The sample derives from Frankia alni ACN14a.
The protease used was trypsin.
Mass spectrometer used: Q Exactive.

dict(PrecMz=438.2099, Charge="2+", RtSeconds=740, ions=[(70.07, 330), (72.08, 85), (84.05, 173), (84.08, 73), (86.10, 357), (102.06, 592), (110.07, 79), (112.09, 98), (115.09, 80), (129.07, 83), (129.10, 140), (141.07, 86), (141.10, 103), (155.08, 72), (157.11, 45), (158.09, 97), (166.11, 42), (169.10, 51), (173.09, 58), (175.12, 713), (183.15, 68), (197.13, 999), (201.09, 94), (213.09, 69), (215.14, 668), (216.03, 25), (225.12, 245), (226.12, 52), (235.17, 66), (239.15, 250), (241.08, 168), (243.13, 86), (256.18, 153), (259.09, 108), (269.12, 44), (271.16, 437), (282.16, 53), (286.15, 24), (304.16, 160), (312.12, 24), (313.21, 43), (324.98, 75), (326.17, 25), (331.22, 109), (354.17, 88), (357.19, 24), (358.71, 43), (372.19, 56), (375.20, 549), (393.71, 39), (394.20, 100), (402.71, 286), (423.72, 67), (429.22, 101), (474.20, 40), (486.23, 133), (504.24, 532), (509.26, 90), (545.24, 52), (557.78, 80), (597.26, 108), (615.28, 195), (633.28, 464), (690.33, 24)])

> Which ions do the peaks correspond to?
175.12 [y1 +R] | 304.16 [y2 +E] | 375.20 [y3 +A] | 504.24 [y4 +E] | 633.28 [y5 +E] | 243.13 [b2 +EL] | 157.11 [y1-H2O] | 158.09 [y1-NH3] | 286.15 [y2-H2O] | 357.19 [y3-H2O] | 486.23 [y4-H2O] | 615.28 [y5-H2O] | 225.12 [b2-H2O] | 354.17 [b3-H2O] | 102.06 [a1] | 215.14 [a2] | 173.09 [int EA-CO] | 201.09 [int EA] | 241.08 [int EE-H2O] | 259.09 [int EE] | 84.05 [imm E-H2O] | 86.10 [imm L/I] | 112.09 [imm R-NH3]

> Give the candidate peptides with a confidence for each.
ELEEAER, probability 0.99

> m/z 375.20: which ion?
The peak at m/z 375.20 is the ion y3, which here means the last 3 residues (AER), charge 1+.